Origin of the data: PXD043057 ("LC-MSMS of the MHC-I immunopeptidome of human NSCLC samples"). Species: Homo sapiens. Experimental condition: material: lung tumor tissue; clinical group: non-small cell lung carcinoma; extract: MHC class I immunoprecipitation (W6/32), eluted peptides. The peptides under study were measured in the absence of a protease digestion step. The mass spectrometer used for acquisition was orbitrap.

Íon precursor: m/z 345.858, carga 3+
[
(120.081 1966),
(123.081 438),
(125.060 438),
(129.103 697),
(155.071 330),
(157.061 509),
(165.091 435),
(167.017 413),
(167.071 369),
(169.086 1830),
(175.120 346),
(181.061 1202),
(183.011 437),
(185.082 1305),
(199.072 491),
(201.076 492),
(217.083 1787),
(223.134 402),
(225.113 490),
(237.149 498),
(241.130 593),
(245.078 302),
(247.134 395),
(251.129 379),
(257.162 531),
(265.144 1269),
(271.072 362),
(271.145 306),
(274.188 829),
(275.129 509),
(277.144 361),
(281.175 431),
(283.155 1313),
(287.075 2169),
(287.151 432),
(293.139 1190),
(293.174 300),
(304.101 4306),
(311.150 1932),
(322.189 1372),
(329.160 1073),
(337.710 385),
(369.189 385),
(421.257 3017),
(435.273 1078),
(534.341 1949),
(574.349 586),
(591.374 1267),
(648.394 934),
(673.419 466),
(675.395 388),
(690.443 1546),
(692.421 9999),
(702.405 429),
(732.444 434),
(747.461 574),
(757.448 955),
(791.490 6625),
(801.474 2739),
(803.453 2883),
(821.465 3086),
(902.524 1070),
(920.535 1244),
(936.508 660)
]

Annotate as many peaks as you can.
274.19 y2; 421.26 y3; 534.34 y4; 690.44 y5; 791.49 y6; 920.54 y7; 245.08 b2; 257.16 y2-NH3; 673.42 y5-NH3; 902.52 y7-H2O; 217.08 a2; 120.08 imm. F

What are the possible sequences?
DETRIFRV, probability 98%

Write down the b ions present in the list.
b2.